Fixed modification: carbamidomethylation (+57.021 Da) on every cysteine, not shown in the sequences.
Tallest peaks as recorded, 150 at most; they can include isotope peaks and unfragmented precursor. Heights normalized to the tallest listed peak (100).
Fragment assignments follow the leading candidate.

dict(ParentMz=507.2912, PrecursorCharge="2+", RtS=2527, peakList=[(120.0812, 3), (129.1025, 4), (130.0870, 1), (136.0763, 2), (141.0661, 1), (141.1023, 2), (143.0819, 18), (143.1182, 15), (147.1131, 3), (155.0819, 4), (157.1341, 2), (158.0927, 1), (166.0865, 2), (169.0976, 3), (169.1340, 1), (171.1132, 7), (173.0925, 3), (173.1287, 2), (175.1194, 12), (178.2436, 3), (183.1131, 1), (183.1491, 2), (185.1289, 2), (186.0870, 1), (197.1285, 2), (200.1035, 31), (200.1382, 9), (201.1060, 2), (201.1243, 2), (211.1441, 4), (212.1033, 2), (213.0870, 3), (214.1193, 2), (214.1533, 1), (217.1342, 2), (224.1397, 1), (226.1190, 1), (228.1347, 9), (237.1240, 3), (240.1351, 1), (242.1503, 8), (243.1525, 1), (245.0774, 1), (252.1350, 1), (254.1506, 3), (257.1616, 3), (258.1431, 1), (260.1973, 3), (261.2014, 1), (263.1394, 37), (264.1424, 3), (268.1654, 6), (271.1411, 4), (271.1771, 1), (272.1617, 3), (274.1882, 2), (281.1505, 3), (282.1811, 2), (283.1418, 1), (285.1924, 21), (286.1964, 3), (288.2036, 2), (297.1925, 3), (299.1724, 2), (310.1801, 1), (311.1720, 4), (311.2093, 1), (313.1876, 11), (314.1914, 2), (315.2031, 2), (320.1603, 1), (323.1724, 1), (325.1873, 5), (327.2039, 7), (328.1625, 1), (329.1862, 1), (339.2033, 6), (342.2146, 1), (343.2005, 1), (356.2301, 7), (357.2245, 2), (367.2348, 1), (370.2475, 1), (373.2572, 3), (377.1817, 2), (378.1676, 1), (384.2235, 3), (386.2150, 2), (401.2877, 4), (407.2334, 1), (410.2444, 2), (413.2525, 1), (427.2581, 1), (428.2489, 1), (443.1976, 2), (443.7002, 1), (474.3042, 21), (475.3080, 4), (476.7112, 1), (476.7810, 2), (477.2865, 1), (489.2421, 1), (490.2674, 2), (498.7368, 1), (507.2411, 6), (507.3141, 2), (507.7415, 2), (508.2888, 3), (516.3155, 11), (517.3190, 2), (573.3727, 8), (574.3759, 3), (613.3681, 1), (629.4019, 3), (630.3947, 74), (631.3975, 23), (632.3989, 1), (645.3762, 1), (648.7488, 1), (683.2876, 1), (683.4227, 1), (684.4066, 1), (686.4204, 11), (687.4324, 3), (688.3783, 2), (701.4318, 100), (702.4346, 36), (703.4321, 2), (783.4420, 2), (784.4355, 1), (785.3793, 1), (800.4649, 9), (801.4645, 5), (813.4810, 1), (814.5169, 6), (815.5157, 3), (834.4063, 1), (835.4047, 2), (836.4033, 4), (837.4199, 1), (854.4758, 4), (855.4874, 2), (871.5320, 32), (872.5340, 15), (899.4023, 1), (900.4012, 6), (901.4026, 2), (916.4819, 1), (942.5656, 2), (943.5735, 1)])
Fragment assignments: 175.1194 y1 +R, 288.2036 y2 +I, 401.2877 y3 +I, 516.3155 y4 +D, 629.4019 y5 +I, 315.2031 y5 2+, 686.4204 y6 +G, 800.4649 y7 +N, 143.0819 b2 +AA, 214.1193 b3 +A, 328.1625 b4 +N, 158.0927 y1-NH3, 271.1771 y2-NH3, 783.4420 y7-NH3, 854.4758 y8-NH3, 517.3190 y4 iso1, 801.4645 y7 iso1
Peptide: AAANGIDIIR, probability 90%
Theoretical neutral mass: 1012.5665 Da; Error: +1.3 ppm; Explained intensity: 11%; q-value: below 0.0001; Neutral mass: 1012.568 Da
Looks chimeric with: AAGLAGVTVVR (2+, m/z 507.31): 200.1035 b3, 274.1882 y2, 313.1876 b4, 373.2572 y3, 384.2235 b5, 474.3042 y4, 573.3727 y5, 630.3947 y6, 701.4318 y7, 814.5169 y8

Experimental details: Sampled organism(s): Moorella thermoacetica ATCC 39073. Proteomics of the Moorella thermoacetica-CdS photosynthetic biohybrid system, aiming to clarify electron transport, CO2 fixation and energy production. Protease: trypsin. Precursors were fragmented using HCD; instrument: Orbitrap Fusion Lumos.